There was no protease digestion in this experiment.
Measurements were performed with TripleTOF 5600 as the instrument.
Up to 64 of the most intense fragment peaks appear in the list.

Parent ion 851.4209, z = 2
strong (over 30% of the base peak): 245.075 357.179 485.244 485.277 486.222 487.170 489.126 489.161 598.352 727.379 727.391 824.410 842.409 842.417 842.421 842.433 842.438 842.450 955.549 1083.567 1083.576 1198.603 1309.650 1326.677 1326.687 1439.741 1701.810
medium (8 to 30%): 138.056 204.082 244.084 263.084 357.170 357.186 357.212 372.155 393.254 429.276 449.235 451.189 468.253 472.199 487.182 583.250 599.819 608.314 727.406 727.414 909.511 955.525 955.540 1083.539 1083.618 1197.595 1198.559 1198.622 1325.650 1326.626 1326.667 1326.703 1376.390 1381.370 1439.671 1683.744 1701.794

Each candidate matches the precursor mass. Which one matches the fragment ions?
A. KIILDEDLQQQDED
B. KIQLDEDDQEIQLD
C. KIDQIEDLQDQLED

The answer is C, KIDQIEDLQDQLED.

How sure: 0.99
Ion assignments: 245.08 y2-H2O, 263.08 y2, 357.18 int. IDQ, 357.21 b3, 372.16 int. QDQ, 468.25 b4-NH3, 472.20 int. DLQD, 485.28 b4, 486.22 y4-H2O, 598.35 b5, 599.82 b10^2+, 727.39 b6, 824.41 b7-H2O, 842.41 parent-H2O^2+, 842.42 b7, 955.53 b8, 1083.57 b9, 1198.60 b10, 1309.65 b11-NH3, 1326.67 b11, 1439.74 b12, 1701.81 parent